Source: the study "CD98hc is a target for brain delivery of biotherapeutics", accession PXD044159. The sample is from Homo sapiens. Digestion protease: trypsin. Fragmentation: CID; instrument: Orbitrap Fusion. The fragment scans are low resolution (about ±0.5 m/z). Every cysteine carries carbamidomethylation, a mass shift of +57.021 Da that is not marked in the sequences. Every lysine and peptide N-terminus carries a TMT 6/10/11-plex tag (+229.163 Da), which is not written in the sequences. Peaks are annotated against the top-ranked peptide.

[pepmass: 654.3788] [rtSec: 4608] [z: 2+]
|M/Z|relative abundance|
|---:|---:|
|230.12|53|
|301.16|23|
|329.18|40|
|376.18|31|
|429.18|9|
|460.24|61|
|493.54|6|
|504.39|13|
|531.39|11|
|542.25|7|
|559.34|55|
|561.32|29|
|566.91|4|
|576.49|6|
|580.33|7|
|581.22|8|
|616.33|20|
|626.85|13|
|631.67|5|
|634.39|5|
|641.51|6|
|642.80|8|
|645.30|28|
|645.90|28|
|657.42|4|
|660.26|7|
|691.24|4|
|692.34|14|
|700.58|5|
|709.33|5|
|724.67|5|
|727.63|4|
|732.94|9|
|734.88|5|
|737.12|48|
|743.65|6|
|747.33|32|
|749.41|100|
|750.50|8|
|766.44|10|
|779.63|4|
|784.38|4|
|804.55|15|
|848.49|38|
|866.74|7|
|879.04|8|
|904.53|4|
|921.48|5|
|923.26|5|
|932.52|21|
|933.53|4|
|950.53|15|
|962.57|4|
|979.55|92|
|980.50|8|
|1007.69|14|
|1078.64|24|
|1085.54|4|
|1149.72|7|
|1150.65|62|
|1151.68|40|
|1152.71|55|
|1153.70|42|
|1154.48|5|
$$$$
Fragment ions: 301.16: a(1), 329.18: b(1), 376.18: y(1), 460.24: b(2), 561.32: b(3) or y(3), 645.30: p-H2O^2, 747.33: y(4) or b(4), 848.49: y(5), 904.53: a(6), 932.52: b(6), 933.53: b(6) isotope, 979.55: y(6), 980.50: y(6) isotope
Call: VMTWQGK, 75%; or VMTWGQK, 15%
The peaks leave doubt about the order of one residue pair.